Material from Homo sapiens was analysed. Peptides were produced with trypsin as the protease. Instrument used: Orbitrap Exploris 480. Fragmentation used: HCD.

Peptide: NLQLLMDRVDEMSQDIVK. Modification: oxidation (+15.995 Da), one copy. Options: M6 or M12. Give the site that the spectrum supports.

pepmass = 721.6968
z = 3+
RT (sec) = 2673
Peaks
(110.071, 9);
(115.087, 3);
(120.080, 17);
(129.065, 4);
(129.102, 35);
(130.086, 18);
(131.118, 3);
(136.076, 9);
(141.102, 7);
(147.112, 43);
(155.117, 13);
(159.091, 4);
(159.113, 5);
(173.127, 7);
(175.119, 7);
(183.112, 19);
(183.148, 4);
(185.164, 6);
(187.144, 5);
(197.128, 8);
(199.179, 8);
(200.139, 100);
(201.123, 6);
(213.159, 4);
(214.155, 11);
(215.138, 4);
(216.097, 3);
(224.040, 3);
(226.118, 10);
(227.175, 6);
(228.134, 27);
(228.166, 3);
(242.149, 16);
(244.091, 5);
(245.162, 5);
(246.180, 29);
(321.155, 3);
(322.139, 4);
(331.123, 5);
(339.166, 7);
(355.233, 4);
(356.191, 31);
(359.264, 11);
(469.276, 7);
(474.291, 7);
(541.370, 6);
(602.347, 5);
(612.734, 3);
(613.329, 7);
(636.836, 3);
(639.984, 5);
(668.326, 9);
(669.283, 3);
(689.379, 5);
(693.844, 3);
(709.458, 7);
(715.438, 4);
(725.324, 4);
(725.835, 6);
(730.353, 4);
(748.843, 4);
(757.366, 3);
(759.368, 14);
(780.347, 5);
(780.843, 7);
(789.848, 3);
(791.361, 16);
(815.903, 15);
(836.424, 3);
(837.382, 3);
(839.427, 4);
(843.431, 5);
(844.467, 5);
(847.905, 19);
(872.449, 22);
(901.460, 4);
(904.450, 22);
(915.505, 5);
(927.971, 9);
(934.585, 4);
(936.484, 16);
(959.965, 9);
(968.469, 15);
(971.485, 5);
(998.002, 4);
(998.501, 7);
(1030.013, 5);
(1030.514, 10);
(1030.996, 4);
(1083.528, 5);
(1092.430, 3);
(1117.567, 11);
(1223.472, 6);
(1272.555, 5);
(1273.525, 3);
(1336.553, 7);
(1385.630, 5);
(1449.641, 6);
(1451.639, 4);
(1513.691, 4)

M12 carries the modification: NLQLLMDRVDEM(+15.99)SQDIVK. y_11^2 at 668.326 and y_12^2 at 725.835 will fit M12 but will not fit M6.

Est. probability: 98%
Interpreted peaks:
129.102 → y_1-18
130.086 → y_1-17
147.112 → y_1
185.164 → int(IV-28)
199.179 → int(LL-28)
200.139 → a_2
213.159 → int(IV)
214.155 → int(LQ-28)
216.097 → int(SQ)
227.175 → int(LL)
228.134 → b_2
242.149 → int(LQ)
244.091 → int(QD)
246.180 → y_2
331.123 → int(SQD)
339.166 → b_3-17
355.233 → int(LQL)
356.191 → b_3
359.264 → y_3
469.276 → b_4
474.291 → y_4
602.347 → y_5
668.326 → y_11^2
689.379 → y_6
693.844 → y_12-64^2
725.835 → y_12^2
759.368 → y_13-64^2
791.361 → y_13^2
815.903 → y_14-64^2
847.905 → y_14^2
872.449 → y_15-64^2
901.460 → y_8-64
904.450 → y_15^2
959.965 → y_16-17^2
968.469 → y_16^2